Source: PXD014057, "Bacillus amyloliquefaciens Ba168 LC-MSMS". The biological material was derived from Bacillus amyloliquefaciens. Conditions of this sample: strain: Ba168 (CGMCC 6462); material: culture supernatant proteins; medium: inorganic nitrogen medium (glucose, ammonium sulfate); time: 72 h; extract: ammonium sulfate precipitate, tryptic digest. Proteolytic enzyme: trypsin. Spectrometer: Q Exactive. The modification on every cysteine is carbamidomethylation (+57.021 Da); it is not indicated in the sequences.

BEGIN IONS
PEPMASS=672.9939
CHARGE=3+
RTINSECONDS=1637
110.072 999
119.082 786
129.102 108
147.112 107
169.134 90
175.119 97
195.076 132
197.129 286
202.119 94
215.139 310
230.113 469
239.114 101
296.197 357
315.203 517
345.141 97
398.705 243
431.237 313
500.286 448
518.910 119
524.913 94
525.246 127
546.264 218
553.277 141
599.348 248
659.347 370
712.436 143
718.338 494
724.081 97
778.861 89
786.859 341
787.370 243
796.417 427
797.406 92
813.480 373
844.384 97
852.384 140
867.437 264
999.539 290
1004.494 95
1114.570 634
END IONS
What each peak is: 110.07: Imm-H, 175.12: y1, 197.13: b2-H2O, 215.14: b2, 239.11: internal HT, 296.20: b3-H2O, 398.71: y7++, 431.24: y4, 546.26: y5, 553.28: y10++, 659.35: y6, 718.34: y13++, 786.86: y14++, 796.42: y7, 797.41: b7, 852.38: y15++, 867.44: y8, 1004.49: y9
First choice: LTVMHTNDTHAHLDNAAR
Est. probability: 0.99
Mods: none; Formula: C83H133N29O28S; Calculated mass: 2015.9596 Da; Precursor error: +0.2 ppm; Intensity explained: 49%; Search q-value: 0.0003; Residues whose order the peaks leave open: L1-T2, T6-N7, N15-A17